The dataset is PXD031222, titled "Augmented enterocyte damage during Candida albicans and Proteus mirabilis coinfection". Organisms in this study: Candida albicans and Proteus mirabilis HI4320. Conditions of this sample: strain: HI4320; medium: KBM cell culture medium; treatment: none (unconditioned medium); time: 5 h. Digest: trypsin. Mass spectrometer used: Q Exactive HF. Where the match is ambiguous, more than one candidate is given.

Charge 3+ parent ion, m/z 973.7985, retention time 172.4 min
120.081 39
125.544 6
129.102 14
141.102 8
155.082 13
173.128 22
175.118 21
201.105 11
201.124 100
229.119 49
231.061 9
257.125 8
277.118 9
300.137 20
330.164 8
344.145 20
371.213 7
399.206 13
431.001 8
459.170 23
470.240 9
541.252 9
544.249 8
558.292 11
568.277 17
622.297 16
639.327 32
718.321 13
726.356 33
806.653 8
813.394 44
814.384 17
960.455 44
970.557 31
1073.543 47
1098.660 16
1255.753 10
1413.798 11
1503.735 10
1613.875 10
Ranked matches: {"SLEGQAPMAVGFDIDDTVLFSSPGFYR": "fairly confident"}
Mods: none | Formula: C132H195N31O42S | Calculated monoisotopic mass: 2918.3797 Da | Error: -2.1 ppm | Cleavages seen: 10 of 26 | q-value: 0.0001 | Source protein: Class B acid phosphatase (aphA, B4ET41) | Species: Proteus mirabilis | Measured neutral mass: 2918.374 Da | Residues the ladder does not order: S1-L2, G4-M8, A9-I14, D15-V18, P23-Y26
Annotation: 175.118 y1 +R, 639.327 y5, 726.356 y6 +S, 813.394 y7 +S, 960.455 y8 +F, 1073.543 y9 +L, 1503.735 y13, 201.124 b2 +SL, 330.164 b3 +E, 814.384 b8, 622.297 y5-NH3, 568.277 b6-H2O, 173.128 a2, 155.082 internal PG, 229.119 internal DI, 231.061 internal DD, 257.125 internal GQA, 300.137 internal APM, 344.145 internal DID, 399.206 internal PMAV, 459.170 internal DIDD, 120.081 imm. F